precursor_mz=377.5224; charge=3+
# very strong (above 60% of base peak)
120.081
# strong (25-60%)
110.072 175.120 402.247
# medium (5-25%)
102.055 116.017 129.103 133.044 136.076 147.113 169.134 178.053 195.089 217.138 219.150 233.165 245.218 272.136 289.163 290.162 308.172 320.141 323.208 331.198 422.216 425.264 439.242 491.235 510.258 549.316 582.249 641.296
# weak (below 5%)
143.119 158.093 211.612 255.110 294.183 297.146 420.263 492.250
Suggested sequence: HGINC[+57.0215]FINR [very strong]
Modified residues: carbamidomethylation on C5 | Formula: C48H75N17O13S | Error: +0.2 ppm | Share of listed intensity explained: 66% | Protein: T-complex protein 1 subunit beta (CCT2, P78371) | Organism: Homo sapiens | Order not shown by the fragments: H1-G2
Marked peaks:
mz,ion
110.072,imm H
120.081,imm F
133.044,imm C(cam)
158.093,y1-NH3
175.120,y1
195.089,b2
211.612,b4^2+
272.136,y2-NH3
289.163,y2
290.162,b3-H2O
308.172,b3
402.247,y3
422.216,b4
549.316,y4
582.249,b5

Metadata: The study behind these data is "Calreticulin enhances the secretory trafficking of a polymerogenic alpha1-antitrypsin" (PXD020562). Derived from Homo sapiens. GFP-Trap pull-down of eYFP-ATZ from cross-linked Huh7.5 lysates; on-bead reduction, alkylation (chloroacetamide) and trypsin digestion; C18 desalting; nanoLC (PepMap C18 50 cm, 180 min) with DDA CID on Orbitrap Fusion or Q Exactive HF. Conditions of this sample: strain: Huh7.5; material: hepatoma cells; treatment: transfected with eYFP-ATZ; extract: GFP-Trap pull-down of eYFP-ATZ. Protease for the digest: trypsin. Fragmentation used: HCD.